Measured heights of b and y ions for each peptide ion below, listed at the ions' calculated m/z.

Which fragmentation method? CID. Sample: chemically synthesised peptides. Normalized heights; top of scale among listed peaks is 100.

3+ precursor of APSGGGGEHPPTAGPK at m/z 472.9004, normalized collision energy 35
```text
1) 147.1128	1 y1
2) 151.0972	1 y3 2+
3) 169.0972	7 b2
4) 186.6157	1 y4 2+
5) 237.1396	1 y5 2+
6) 244.1656	1 y2
7) 256.1292	1 b3
8) 285.6659	1 y6 2+
9) 301.1870	1 y3
10) 313.1506	1 b4
11) 334.1923	15 y7 2+
12) 370.1721	1 b5
13) 372.2242	1 y4
14) 375.6619	4 b9 2+
15) 402.7218	2 y8 2+
16) 424.1883	1 b10 2+
17) 427.1936	1 b6
18) 467.2431	4 y9 2+
19) 472.7147	1 b11 2+
20) 473.2718	1 y5
21) 495.7538	1 y10 2+
22) 523.2385	1 b12 2+
23) 524.2645	7 y11 2+
24) 552.7753	13 y12 2+
25) 558.7571	1 b13 2+
26) 570.3246	3 y6
27) 581.2860	23 y13 2+
28) 587.2678	1 b14 2+
29) 613.2576	1 b8
30) 624.8020	100 y14 2+
31) 635.7942	1 b15 2+
32) 667.3774	8 y7
33) 673.3284	8 y15 2+
34) 750.3165	5 b9
35) 804.4363	1 y8
36) 847.3693	1 b10
37) 944.4221	1 b11
38) 1173.5283	1 b14
```

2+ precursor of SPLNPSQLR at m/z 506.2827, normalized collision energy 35
```text
1) 175.1190	1 y1
2) 185.0921	3 b2
3) 252.1505	1 y4 2+
4) 288.2030	4 y2
5) 298.1761	10 b3
6) 300.6768	4 y5 2+
7) 357.6983	1 y6 2+
8) 412.2191	37 b4
9) 414.2403	3 y7 2+
10) 416.2616	2 y3
11) 462.7667	11 y8 2+
12) 503.2936	1 y4
13) 596.3038	1 b6
14) 600.3464	100 y5
15) 714.3893	38 y6
16) 724.3624	1 b7
17) 827.4734	12 y7
18) 837.4465	1 b8
19) 924.5261	1 y8
```

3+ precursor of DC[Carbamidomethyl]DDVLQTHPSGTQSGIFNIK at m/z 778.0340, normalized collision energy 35
```text
1) 260.1969	1 y2
2) 261.1577	2 y4 2+
3) 276.0649	11 b2
4) 346.2105	1 y6 2+
5) 374.2398	2 y3
6) 391.0918	6 b3
7) 504.2797	3 y9 2+
8) 506.1187	11 b4
9) 521.3082	6 y4
10) 542.7219	3 b9 2+
11) 576.3064	5 y11 2+
12) 591.2482	2 b10 2+
13) 605.1872	23 b5
14) 624.8328	11 y12 2+
15) 634.7642	5 b11 2+
16) 663.2750	2 b12 2+
17) 691.4138	8 y6
18) 693.3622	25 y13 2+
19) 718.2712	16 b6
20) 743.8860	26 y14 2+
21) 807.9153	35 y15 2+
22) 821.3441	2 b15 2+
23) 846.3298	4 b7
24) 864.4574	100 y16 2+
25) 906.3969	3 b17 2+
26) 906.5043	3 y8
27) 913.9916	21 y17 2+
28) 947.3775	4 b8
29) 971.5051	24 y18 2+
30) 1007.5520	5 y9
31) 1029.0186	93 y19 2+
32) 1064.5735	2 y10
33) 1084.4364	8 b9
34) 1109.0338	2 y20 2+
35) 1151.6055	1 y11
36) 1181.4891	1 b10
37) 1248.6583	4 y12
38) 1268.5212	1 b11
39) 1426.5903	1 b13
40) 1486.7649	1 y14
```

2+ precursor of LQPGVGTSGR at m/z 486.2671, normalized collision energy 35
```text
1) 175.1190	1 y1
2) 232.1404	1 y2
3) 242.1499	41 b2
4) 288.6586	1 y6 2+
5) 317.1694	1 y7 2+
6) 319.1725	1 y3
7) 339.2027	1 b3
8) 365.6957	31 y8 2+
9) 396.2242	1 b4
10) 420.2201	1 y4
11) 429.7250	2 y9 2+
12) 477.2416	12 y5
13) 495.2926	2 b5
14) 552.3140	1 b6
15) 576.3100	1 y6
16) 633.3315	1 y7
17) 653.3617	1 b7
18) 730.3842	100 y8
19) 740.3937	1 b8
20) 797.4152	1 b9
21) 858.4428	1 y9
```

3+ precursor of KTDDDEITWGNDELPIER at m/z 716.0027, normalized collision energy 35
```text
1) 209.1264	1 y3 2+
2) 230.1499	1 b2
3) 230.6055	1 b4 2+
4) 257.6528	8 y4 2+
5) 288.1190	2 b5 2+
6) 304.1616	4 y2
7) 314.1949	2 y5 2+
8) 345.1768	1 b3
9) 352.6403	1 b6 2+
10) 378.7162	1 y6 2+
11) 409.1823	1 b7 2+
12) 417.2456	3 y3
13) 436.2296	1 y7 2+
14) 459.7062	4 b8 2+
15) 460.2038	2 b4
16) 514.2984	100 y4
17) 521.7618	7 y9 2+
18) 552.7458	3 b9 2+
19) 575.2308	3 b5
20) 581.2566	5 b10 2+
21) 614.8015	18 y10 2+
22) 627.3824	36 y5
23) 638.2780	5 b11 2+
24) 665.3253	11 y11 2+
25) 695.7915	12 b12 2+
26) 704.2733	21 b6
27) 756.4250	20 y6
28) 760.3128	19 b13 2+
29) 786.3887	2 y13 2+
30) 816.8549	33 b14 2+
31) 817.3574	69 b7
32) 865.3812	1 b15 2+
33) 871.4520	13 y7
34) 901.4156	3 y15 2+
35) 918.4051	28 b8
36) 921.9232	2 b16 2+
37) 985.4949	10 y8
38) 986.4445	18 b17 2+
39) 1009.4529	1 y17 2+
40) 1042.5164	18 y9
41) 1104.4844	14 b9
42) 1161.5059	6 b10
43) 1228.5957	2 y10
44) 1275.5488	1 b11
45) 1329.6433	1 y11
46) 1390.5757	1 b12
47) 1442.7274	1 y12
48) 1519.6183	1 b13
49) 1632.7024	3 b14
```

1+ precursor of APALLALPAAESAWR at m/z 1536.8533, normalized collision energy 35
```text
1) 432.2354	1 y3
2) 466.3024	4 b5
3) 519.2674	17 y4
4) 537.3395	7 b6
5) 648.3100	3 y5
6) 650.4236	6 b7
7) 719.3471	5 y6
8) 747.4763	1 b8
9) 790.3842	2 y7
10) 818.5134	2 b9
11) 887.4370	17 y8
12) 889.5505	2 b10
13) 1000.5211	10 y9
14) 1018.5931	2 b11
15) 1071.5582	7 y10
16) 1105.6252	2 b12
17) 1176.6624	3 b13
18) 1184.6422	8 y11
19) 1297.7263	20 y12
20) 1362.7416	3 b14
21) 1368.7634	100 y13
22) 1465.8162	3 y14
```

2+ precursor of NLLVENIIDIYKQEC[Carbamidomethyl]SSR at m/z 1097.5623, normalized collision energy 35
```text
1) 341.2183	14 b3
2) 349.1830	2 y3
3) 440.2867	7 b4
4) 509.2137	18 y4
5) 569.3293	11 b5
6) 638.2562	26 y5
7) 643.2957	3 y10 2+
8) 683.3723	12 b6
9) 699.8377	6 y11 2+
10) 756.3798	4 y12 2+
11) 766.3148	49 y6
12) 796.4564	39 b7
13) 813.4012	18 y13 2+
14) 843.4590	2 b14 2+
15) 877.9225	15 y14 2+
16) 894.4098	69 y7
17) 909.5404	16 b8
18) 923.4744	2 b15 2+
19) 927.4567	36 y15 2+
20) 983.9988	55 y16 2+
21) 1010.5064	5 b17 2+
22) 1024.5674	24 b9
23) 1040.5408	18 y17 2+
24) 1057.4731	100 y8
25) 1137.6514	10 b10
26) 1170.5571	88 y9
27) 1285.5841	93 y10
28) 1300.7147	10 b11
29) 1398.6682	92 y11
30) 1428.8097	2 b12
31) 1511.7522	18 y12
32) 1556.8683	11 b13
33) 1625.7952	29 y13
34) 1685.9109	12 b14
35) 1754.8378	25 y14
36) 1845.9415	1 b15
37) 1853.9062	14 y15
38) 1966.9902	1 y16
```

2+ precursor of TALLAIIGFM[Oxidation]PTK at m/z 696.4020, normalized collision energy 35
```text
1) 248.1605	2 y2
2) 286.1761	9 b3
3) 345.2133	64 y3
4) 348.6729	1 y6 2+
5) 399.2602	10 b4
6) 405.2149	1 y7 2+
7) 461.7570	1 y8 2+
8) 470.2973	33 b5
9) 492.2487	34 y4
10) 497.2755	1 y9 2+
11) 553.8176	2 y10 2+
12) 583.3813	100 b6
13) 610.3596	9 y11 2+
14) 639.3171	86 y5
15) 645.8781	1 y12 2+
16) 696.3385	1 y6
17) 696.4655	1 b7
18) 753.4869	45 b8
19) 809.4226	92 y7
20) 900.5553	23 b9
21) 922.5067	45 y8
22) 993.5438	32 y9
23) 1047.5907	60 b10
24) 1106.6278	9 y10
25) 1144.6434	1 b11
26) 1219.7119	2 y11
27) 1245.6912	18 b12
```

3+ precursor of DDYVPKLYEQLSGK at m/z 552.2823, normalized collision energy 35
```text
1) 204.1343	1 y2
2) 231.0612	12 b2
3) 266.6581	1 y5 2+
4) 291.1663	2 y3
5) 331.1794	1 y6 2+
6) 359.6740	1 b6 2+
7) 394.1245	17 b3
8) 404.2504	2 y4
9) 412.7111	2 y7 2+
10) 416.2160	1 b7 2+
11) 469.2531	1 y8 2+
12) 493.1929	15 b4
13) 497.7477	1 b8 2+
14) 532.3090	4 y5
15) 562.2689	2 b9 2+
16) 581.8270	94 y10 2+
17) 590.2457	1 b5
18) 626.2982	2 b10 2+
19) 631.3611	44 y11 2+
20) 661.3515	5 y6
21) 682.8403	1 b11 2+
22) 712.8928	100 y12 2+
23) 718.3406	1 b6
24) 726.3563	2 b12 2+
25) 754.8670	2 b13 2+
26) 770.4063	2 y13 2+
27) 824.4149	1 y7
28) 831.4247	1 b7
29) 937.4989	1 y8
30) 994.4880	1 b8
31) 1065.5939	1 y9
32) 1123.5306	1 b9
33) 1162.6466	1 y10
34) 1251.5892	1 b10
```

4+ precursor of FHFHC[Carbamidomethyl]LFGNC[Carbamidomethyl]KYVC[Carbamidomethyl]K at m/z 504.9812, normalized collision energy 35
```text
1) 147.1128	1 y1
2) 190.4255	1 b4 3+
3) 216.6051	1 b3 2+
4) 233.1282	5 y5 3+
5) 281.4637	1 b6 3+
6) 285.1346	46 b2
7) 285.1412	46 y4 2+
8) 286.4718	5 y6 3+
9) 307.1435	5 y2
10) 324.4861	1 y7 3+
11) 330.4865	1 b7 3+
12) 343.4933	1 y8 3+
13) 349.1887	2 y5 2+
14) 349.4937	2 b8 3+
15) 365.1499	20 b5 2+
16) 387.5080	2 b9 3+
17) 392.5161	5 y9 3+
18) 406.2119	10 y3
19) 421.6920	26 b6 2+
20) 429.2040	7 y6 2+
21) 430.2108	2 y10 3+
22) 432.2030	7 b3
23) 483.5499	39 b11 3+
24) 483.5543	39 y11 3+
25) 486.2255	27 y7 2+
26) 514.7363	16 y8 2+
27) 523.7369	2 b8 2+
28) 529.2406	10 y12 3+
29) 569.2619	37 b4
30) 569.2752	37 y4
31) 578.2634	100 y13 3+
32) 580.7584	13 b9 2+
33) 588.2704	71 y9 2+
34) 623.9497	43 y14 3+
35) 624.2707	43 b14 3+
36) 644.8125	32 y10 2+
37) 660.7737	13 b10 2+
38) 697.3702	3 y5
39) 724.8212	42 b11 2+
40) 724.8278	42 y11 2+
41) 729.2926	5 b5
42) 793.3572	3 y12 2+
43) 806.3528	4 b12 2+
44) 842.3766	4 b6
45) 855.8870	4 b13 2+
46) 857.4008	3 y6
47) 971.4437	1 y7
48) 989.4451	2 b7
49) 1028.4652	1 y8
50) 1046.4666	1 b8
51) 1160.5094	1 b9
52) 1175.5336	1 y9
53) 1320.5400	1 b10
```

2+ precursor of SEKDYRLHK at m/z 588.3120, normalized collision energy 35
```text
1) 217.0819	3 b2
2) 230.6055	1 b4 2+
3) 277.1821	1 y4 2+
4) 284.1717	4 y2
5) 312.1372	1 b5 2+
6) 345.1768	4 b3
7) 358.7137	1 y5 2+
8) 397.2558	4 y3
9) 416.2272	10 y6 2+
10) 446.7298	1 b7 2+
11) 460.2038	43 b4
12) 480.2747	71 y7 2+
13) 515.2593	100 b8 2+
14) 544.7960	3 y8 2+
15) 553.3569	11 y4
16) 623.2672	2 b5
17) 716.4202	48 y5
18) 779.3682	7 b6
19) 831.4471	37 y6
20) 892.4523	12 b7
21) 959.5421	8 y7
22) 1029.5112	36 b8
```

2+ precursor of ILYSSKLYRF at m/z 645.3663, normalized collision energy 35
```text
1) 227.1754	9 b2
2) 322.1874	5 y2
3) 363.7185	1 y5 2+
4) 390.2387	3 b3
5) 403.2445	1 b7 2+
6) 407.2345	4 y6 2+
7) 450.7505	11 y7 2+
8) 477.2708	2 b4
9) 484.7762	1 b8 2+
10) 485.2507	17 y3
11) 532.2822	100 y8 2+
12) 562.8268	34 b9 2+
13) 564.3028	2 b5
14) 588.8242	40 y9 2+
15) 598.3348	30 y4
16) 692.3978	4 b6
17) 726.4297	15 y5
18) 805.4818	6 b7
19) 813.4617	22 y6
20) 900.4938	35 y7
21) 968.5452	2 b8
22) 1063.5571	40 y8
23) 1124.6462	1 b9
24) 1176.6411	2 y9
```